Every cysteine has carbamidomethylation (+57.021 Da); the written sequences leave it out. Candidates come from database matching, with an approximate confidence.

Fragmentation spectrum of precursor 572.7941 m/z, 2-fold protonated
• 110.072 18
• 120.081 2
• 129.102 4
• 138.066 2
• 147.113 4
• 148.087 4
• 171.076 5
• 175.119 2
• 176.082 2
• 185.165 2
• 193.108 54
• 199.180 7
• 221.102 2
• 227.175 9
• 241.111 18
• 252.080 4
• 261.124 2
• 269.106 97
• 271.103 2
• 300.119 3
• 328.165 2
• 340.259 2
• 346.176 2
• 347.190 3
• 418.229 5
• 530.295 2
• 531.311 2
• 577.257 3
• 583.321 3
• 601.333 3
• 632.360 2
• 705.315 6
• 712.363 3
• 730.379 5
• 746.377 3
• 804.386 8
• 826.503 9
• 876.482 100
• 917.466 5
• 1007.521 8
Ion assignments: y1 147.113; y3 347.190; y4 418.229; y5 531.311; y6 632.360; y8 876.482; y9 1007.521; b2 269.106; y1-H2O 129.102; a2 241.111; internal PFT-H2O 328.165; internal PFT 346.176; internal PFTIA 530.295; internal PFTIAA 601.333; imm(H) 110.072; imm(F) 120.081
Potential peptides:
* HMPFTIAAEK | 99%
Precursor mass error: -0.9 ppm | Matched intensity: 65% | Bonds covered: 7 of 9 | Stretches of unproven order: P3-F4, A8-E9

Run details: The biological material was derived from Homo sapiens. The technique used to fragment the peptides was HCD.